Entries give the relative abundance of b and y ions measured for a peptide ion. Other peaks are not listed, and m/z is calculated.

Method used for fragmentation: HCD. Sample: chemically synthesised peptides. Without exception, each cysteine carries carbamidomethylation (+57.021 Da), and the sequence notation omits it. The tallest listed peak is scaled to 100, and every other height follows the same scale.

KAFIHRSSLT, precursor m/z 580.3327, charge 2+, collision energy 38
-----
- 700.374 | 100 (y6)
- 960.526 | 77 (y8)
- 813.458 | 70 (y7)
- 1031.563 | 70 (y9)
- 563.315 | 33 (y5)
- 120.066 | 30 (y1)
- 200.139 | 16 (b2)
- 347.208 | 15 (b3)
- 350.690 | 11 (y6^2)
- 464.262 | 11 (b8^2)
- 460.292 | 8 (b4)
- 480.767 | 8 (y8^2)
- 516.285 | 7 (y9^2)
- 520.804 | 5 (b9^2)
- 597.351 | 3 (b5)
- 753.452 | 3 (b6)
- 927.516 | 3 (b8)
-----

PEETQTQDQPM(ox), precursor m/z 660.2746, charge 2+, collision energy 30
-----
- 263.106 | 100 (y2)
- 166.053 | 8 (y1)
- 356.145 | 8 (b3)
- 585.251 | 7 (b5)
- 929.385 | 7 (b8)
- 1057.443 | 7 (b9)
- 457.193 | 5 (b4)
- 227.103 | 4 (b2)
- 686.299 | 3 (b6)
- 814.358 | 3 (b7)
- 506.192 | 1 (y4)
-----

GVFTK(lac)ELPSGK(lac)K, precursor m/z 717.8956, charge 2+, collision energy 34
-----
- 588.335 | 100 (y5)
- 701.419 | 33 (y6)
- 147.113 | 28 (y1)
- 830.462 | 26 (y7)
- 157.097 | 20 (b2)
- 347.229 | 16 (y2)
- 304.166 | 11 (b3)
- 404.250 | 10 (y3)
-----

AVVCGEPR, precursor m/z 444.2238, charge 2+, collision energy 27
-----
- 717.335 | 100 (y6)
- 618.266 | 98 (y5)
- 171.113 | 56 (b2)
- 359.171 | 52 (y6^2)
- 458.236 | 52 (y4)
- 272.172 | 29 (y2)
- 309.637 | 18 (y5^2)
- 270.181 | 10 (b3)
- 175.119 | 3 (y1)
- 401.214 | 3 (y3)
- 408.705 | 3 (y7^2)
- 430.212 | 2 (b4)
-----

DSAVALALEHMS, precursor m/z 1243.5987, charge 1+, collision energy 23
-----
- 1138.556 | 100 (b11)
- 1007.516 | 60 (b10)
- 870.457 | 26 (b9)
- 374.149 | 25 (y3)
- 628.330 | 23 (b7)
- 616.276 | 20 (y5)
- 687.313 | 19 (y6)
- 741.414 | 18 (b8)
- 503.192 | 11 (y4)
- 1128.572 | 9 (y11)
- 800.397 | 8 (y7)
- 871.434 | 8 (y8)
- 557.293 | 5 (b6)
-----

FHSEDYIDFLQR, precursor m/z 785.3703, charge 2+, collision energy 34
-----
- 1285.606 | 100 (y10)
- 285.135 | 93 (b2)
- 563.330 | 34 (y4)
- 954.504 | 26 (y7)
- 1198.574 | 24 (y9)
- 175.119 | 19 (y1)
- 1069.531 | 17 (y8)
- 711.836 | 13 (y11^2)
- 372.167 | 9 (b3)
- 678.357 | 9 (y5)
- 791.441 | 7 (y6)
- 1267.563 | 6 (b10)
- 303.178 | 5 (y2)
- 416.262 | 5 (y3)
- 616.236 | 3 (b5)
- 779.299 | 3 (b6)
- 501.209 | 2 (b4)
- 1007.411 | 1 (b8)
-----

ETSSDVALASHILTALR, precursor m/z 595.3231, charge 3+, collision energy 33
-----
- 981.584 | 100 (y9)
- 583.356 | 99 (y11^2)
- 573.372 | 91 (y5)
- 686.456 | 82 (y6)
- 910.547 | 81 (y8)
- 547.838 | 62 (y10^2)
- 823.515 | 46 (y7)
- 491.296 | 45 (y9^2)
- 1165.705 | 39 (y11)
- 460.288 | 37 (y4)
- 455.777 | 37 (y8^2)
- 412.261 | 36 (y7^2)
- 632.890 | 34 (y12^2)
- 1094.668 | 31 (y10)
- 690.404 | 30 (y13^2)
- 175.119 | 29 (y1)
- 777.436 | 25 (y15^2)
- 733.920 | 24 (y14^2)
- 231.098 | 17 (b2)
- 359.240 | 10 (y3)
- 288.203 | 10 (y2)
- 1379.801 | 3 (y13)
-----

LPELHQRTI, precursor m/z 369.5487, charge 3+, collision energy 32
-----
- 654.368 | 100 (y5)
- 517.309 | 83 (y4)
- 767.452 | 69 (y6)
- 327.688 | 64 (y5^2)
- 896.495 | 44 (y7)
- 497.277 | 39 (y8^2)
- 384.230 | 22 (y6^2)
- 389.251 | 19 (y3)
- 340.187 | 15 (b3)
- 448.751 | 13 (y7^2)
- 132.102 | 9 (y1)
- 233.150 | 4 (y2)
- 488.272 | 2 (b8^2)
-----

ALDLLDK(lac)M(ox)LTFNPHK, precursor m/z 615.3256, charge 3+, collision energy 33
-----
- 381.224 | 100 (y3)
- 185.128 | 89 (b2)
- 300.155 | 88 (b3)
- 743.383 | 88 (y6)
- 856.468 | 73 (y7)
- 147.113 | 56 (y1)
- 1003.503 | 53 (y8)
- 642.336 | 42 (y5)
- 284.172 | 35 (y2)
- 1318.646 | 34 (y10)
- 602.313 | 33 (y9^2)
- 495.267 | 27 (y4)
- 716.369 | 26 (y11^2)
- 502.255 | 26 (y8^2)
- 659.827 | 21 (y10^2)
- 413.239 | 18 (b4)
- 830.424 | 14 (y13^2)
- 1203.619 | 12 (y9)
- 772.911 | 11 (y12^2)
- 1431.730 | 7 (y11)
-----

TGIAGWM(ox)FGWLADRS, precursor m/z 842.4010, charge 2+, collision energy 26
-----
- 1341.604 | 100 (y11)
- 272.160 | 96 (b3)
- 951.468 | 84 (y8)
- 1098.504 | 82 (y9)
- 706.824 | 80 (y12^2)
- 448.215 | 78 (y4)
- 804.400 | 76 (y7)
- 561.299 | 73 (y5)
- 1412.642 | 48 (y12)
- 343.198 | 45 (b4)
- 377.178 | 37 (y3)
- 1284.583 | 37 (y10)
- 747.378 | 32 (y6)
- 262.151 | 25 (y2)
- 586.298 | 24 (b6)
- 763.366 | 24 (y13^2)
- 789.880 | 19 (b14^2)
- 642.795 | 18 (y10^2)
- 733.334 | 17 (b7)
- 400.219 | 16 (b5)
- 880.402 | 16 (b8)
- 1123.503 | 16 (b10)
- 1236.587 | 15 (b11)
- 791.877 | 11 (y14^2)
- 159.076 | 10 (b2)
- 671.306 | 10 (y11^2)
- 937.424 | 8 (b9)
- 1307.624 | 5 (b12)
-----

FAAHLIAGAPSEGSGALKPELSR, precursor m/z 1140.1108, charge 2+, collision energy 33
-----
- 1427.749 | 100 (y14)
- 1626.845 | 85 (y17)
- 540.293 | 84 (b5)
- 1555.807 | 79 (y16)
- 1739.929 | 59 (y18)
- 427.209 | 58 (b4)
- 601.330 | 37 (y5)
- 653.377 | 36 (b6)
- 1114.621 | 30 (y11)
- 852.473 | 21 (b9)
- 1853.013 | 17 (y19)
- 1498.786 | 15 (y15)
- 781.436 | 14 (b8)
- 724.414 | 13 (b7)
- 729.425 | 12 (y6)
- 375.235 | 9 (y3)
- 1330.696 | 8 (y13)
-----

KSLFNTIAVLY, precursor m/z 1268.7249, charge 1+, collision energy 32
-----
- 974.567 | 100 (b9)
- 875.499 | 73 (b8)
- 804.461 | 55 (b7)
- 1087.651 | 41 (b10)
- 691.377 | 31 (b6)
- 590.330 | 18 (b5)
- 329.218 | 9 (b3)
- 476.287 | 9 (b4)
- 295.165 | 6 (y2)
-----

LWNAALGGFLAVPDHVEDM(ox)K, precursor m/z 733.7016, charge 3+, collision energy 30
-----
- 986.425 | 100 (y8)
- 300.171 | 50 (b2)
- 1156.530 | 25 (y10)
- 414.214 | 24 (b3)
- 765.867 | 24 (y14^2)
- 1085.493 | 18 (y9)
- 294.148 | 16 (y2)
- 950.467 | 15 (y18^2)
- 857.927 | 14 (y16^2)
- 493.716 | 13 (y8^2)
- 774.345 | 12 (y6)
- 485.251 | 11 (b4)
- 822.409 | 11 (y15^2)
- 556.288 | 10 (b5)
- 538.218 | 9 (y4)
- 1269.614 | 9 (y11)
- 893.446 | 7 (y17^2)
- 637.286 | 6 (y5)
- 669.372 | 6 (b6)
- 737.356 | 6 (y13^2)
- 1530.726 | 6 (y14)
- 147.113 | 5 (y1)
- 930.483 | 5 (b9)
- 635.311 | 3 (y11^2)
- 1043.507 | 3 (y19^2)
- 409.175 | 2 (y3)
- 783.415 | 2 (b8)
- 889.372 | 2 (y7)
- 1473.704 | 2 (y13)
- 543.250 | 1 (y9^2)
-----

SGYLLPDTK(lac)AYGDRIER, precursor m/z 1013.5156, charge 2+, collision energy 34
-----
- 640.833 | 100 (y10^2)
- 308.124 | 88 (b3)
- 641.322 | 55 (b11^2)
- 746.873 | 42 (y12^2)
- 175.119 | 38 (y1)
- 421.208 | 36 (b4)
- 573.347 | 26 (y4)
- 1492.739 | 25 (y12)
- 417.246 | 10 (y3)
- 1851.912 | 8 (b16)
- 859.957 | 8 (y14^2)
- 534.292 | 7 (b5)
- 803.415 | 7 (y13^2)
- 970.000 | 6 (y16^2)
- 590.309 | 5 (y9^2)
- 941.489 | 4 (y15^2)
- 1280.659 | 4 (y10)
- 979.496 | 4 (y8)
-----